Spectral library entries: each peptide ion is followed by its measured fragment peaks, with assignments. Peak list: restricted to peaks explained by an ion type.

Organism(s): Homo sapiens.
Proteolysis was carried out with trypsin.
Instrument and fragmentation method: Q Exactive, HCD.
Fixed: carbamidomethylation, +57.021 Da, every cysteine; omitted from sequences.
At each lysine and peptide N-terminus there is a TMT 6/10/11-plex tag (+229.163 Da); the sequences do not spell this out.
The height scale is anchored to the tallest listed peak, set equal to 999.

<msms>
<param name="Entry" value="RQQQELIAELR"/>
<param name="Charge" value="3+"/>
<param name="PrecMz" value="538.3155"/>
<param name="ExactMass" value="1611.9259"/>
<mz>158.092 175.119 230.170 257.668 271.176 288.203 321.697 450.248 488.282 497.304 498.277 506.790 514.331 563.331 598.850 601.366 625.361 663.373 714.450 843.493 882.458 899.489 1012.574</mz>
<height>250 784 527 87 151 999 100 761 293 170 105 579 139 379 282 323 139 214 278 167 144 148 125</height>
<label>"y1-NH3" "y1" "whole tag" "b2^2+" "y2-NH3" "y2" "b3^2+" "b5^2+" "y4" "b2-NH3" "b6-NH3^2+" "b6^2+" "b2" "b7^2+" "b8^2+" "y5" "b3-NH3" "b9^2+" "y6" "y7" "b5-NH3" "b5" "b6"</label>
</msms>
Probability: 99%

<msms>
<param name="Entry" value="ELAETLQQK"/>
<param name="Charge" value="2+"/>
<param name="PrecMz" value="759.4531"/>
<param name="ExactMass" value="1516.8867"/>
<mz>230.170 331.218 359.213 376.275 444.301 472.296 504.334 515.341 543.333 615.366 632.392 644.383 672.376 745.479 750.444 750.939 755.414 773.425 846.520 868.497 886.513 975.566 1014.570 1046.603 1159.684</mz>
<height>999 255 583 438 98 315 271 93 434 82 278 79 313 95 95 116 76 361 113 96 141 92 207 165 151</height>
<label>"whole tag" "a1" "b1" "y1" "a2" "b2" "y2" "a3" "b3" "y3-NH3" "y3" "a4" "b4" "y4" "prec-H2O^2+" "prec-NH3^2+" "b5-H2O" "b5" "y5" "b6-H2O" "b6" "y6" "b7" "y7" "y8"</label>
</msms>
Probability: 99%